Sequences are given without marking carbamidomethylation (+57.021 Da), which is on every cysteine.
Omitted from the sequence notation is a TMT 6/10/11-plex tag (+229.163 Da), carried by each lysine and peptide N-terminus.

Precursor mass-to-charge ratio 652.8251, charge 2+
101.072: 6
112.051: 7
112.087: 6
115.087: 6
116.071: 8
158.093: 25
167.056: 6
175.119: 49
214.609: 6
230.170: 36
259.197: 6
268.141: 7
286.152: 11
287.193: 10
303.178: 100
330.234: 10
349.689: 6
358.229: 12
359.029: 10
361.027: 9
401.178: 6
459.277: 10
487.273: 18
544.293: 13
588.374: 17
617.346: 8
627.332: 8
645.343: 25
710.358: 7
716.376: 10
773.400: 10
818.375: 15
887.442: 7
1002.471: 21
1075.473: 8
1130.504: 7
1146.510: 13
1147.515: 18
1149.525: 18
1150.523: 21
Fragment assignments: 112.087 (imm R-NH3); 158.093 (y1-NH3); 175.119 (y1); 230.170 (whole tag); 259.197 (a1); 286.152 (y3-NH3); 287.193 (b1); 303.178 (y3); 330.234 (a2); 358.229 (b2); 401.178 (y4-NH3); 459.277 (a3); 487.273 (b3); 544.293 (b4); 617.346 (a5); 627.332 (b5-H2O); 645.343 (b5); 716.376 (b6); 773.400 (b7); 818.375 (y9); 887.442 (b8); 1002.471 (b9)
Best hit: GAEGTAGNDGAR
Confidence: 99%
Mods: only the fixed ones; Molecular formula: C48[13C]4H86N17[15N]O21; Theoretical neutral mass: 1303.6319 Da; Precursor error: +2.8 ppm; Intensity explained: 70%; Backbone bonds with an ion: 10 of 11; Source protein: Collagen alpha-2(V) chain (Col5a2, Q3U962); Location: 784-795; Species: Mus musculus; Order not fixed by the main ion series: G10-A11

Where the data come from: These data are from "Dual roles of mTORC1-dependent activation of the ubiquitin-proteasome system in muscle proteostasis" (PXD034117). The analysed material came from Mus musculus. Sample details: material: skeletal muscle. Cleaved with trypsin. Acquisition was done on Q Exactive HF.